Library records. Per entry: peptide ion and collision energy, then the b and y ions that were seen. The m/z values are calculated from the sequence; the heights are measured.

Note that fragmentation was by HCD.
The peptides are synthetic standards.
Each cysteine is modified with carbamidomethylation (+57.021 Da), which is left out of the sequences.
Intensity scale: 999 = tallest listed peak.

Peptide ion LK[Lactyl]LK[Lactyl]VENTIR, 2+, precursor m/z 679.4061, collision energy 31
(175.119 589) y1
(288.203 68) y2
(314.207 955) b2
(366.206 4) y6^2
(389.251 66) y3
(427.292 209) b3
(466.264 80) y7^2
(503.294 128) y4
(522.806 29) y8^2
(622.864 58) y9^2
(627.408 30) b4
(632.336 259) y5
(726.476 61) b5
(731.405 560) y6
(931.521 557) y7
(1044.605 999) y8
(1070.609 20) b8

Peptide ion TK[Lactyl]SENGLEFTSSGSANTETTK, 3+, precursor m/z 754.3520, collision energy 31
(147.113 185) y1
(248.160 193) y2
(290.153 22) y5^2
(302.171 677) b2
(316.648 48) b5^2
(345.159 131) b6^2
(349.208 443) y3
(382.693 3) y7^2
(389.203 195) b3
(401.701 190) b7^2
(454.720 19) y9^2
(466.222 280) b8^2
(478.251 207) y4
(498.236 79) y10^2
(518.246 150) b4
(539.756 77) b9^2
(541.752 26) y11^2
(579.298 257) y5
(590.280 127) b10^2
(592.276 42) y12^2
(632.289 128) b5
(633.796 9) b11^2
(665.810 6) y13^2
(677.312 27) b12^2
(689.310 647) b6
(693.341 336) y6
(730.331 56) y14^2
(749.339 64) b14^2
(764.378 360) y7
(802.394 288) b7
(851.411 370) y8
(872.405 31) y17^2
(908.432 999) y9
(931.437 592) b8
(980.443 8) y19^2
(995.464 808) y10
(1007.448 7) b19^2
(1078.505 82) b9
(1080.501 16) y20^2
(1082.496 819) y11
(1179.553 17) b10
(1183.544 308) y12
(1330.612 117) y13
(1459.655 38) y14

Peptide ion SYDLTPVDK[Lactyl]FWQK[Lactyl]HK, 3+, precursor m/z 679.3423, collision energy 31
(147.113 140) y1
(251.103 315) b2
(284.172 142) y2
(366.130 434) b3
(479.214 49) b4
(484.288 186) y3
(546.266 32) b9^2
(573.309 103) y7^2
(580.261 87) b5
(612.346 162) y4
(630.822 46) y8^2
(680.356 999) y9^2
(728.883 775) y10^2
(776.870 4) b12^2
(779.407 285) y11^2
(798.426 238) y5
(835.949 36) y12^2
(893.462 47) y13^2
(945.494 111) y6
(1145.610 18) y7
(1238.594 4) b10
(1260.637 122) y8
(1359.706 19) y9
(1456.758 93) y10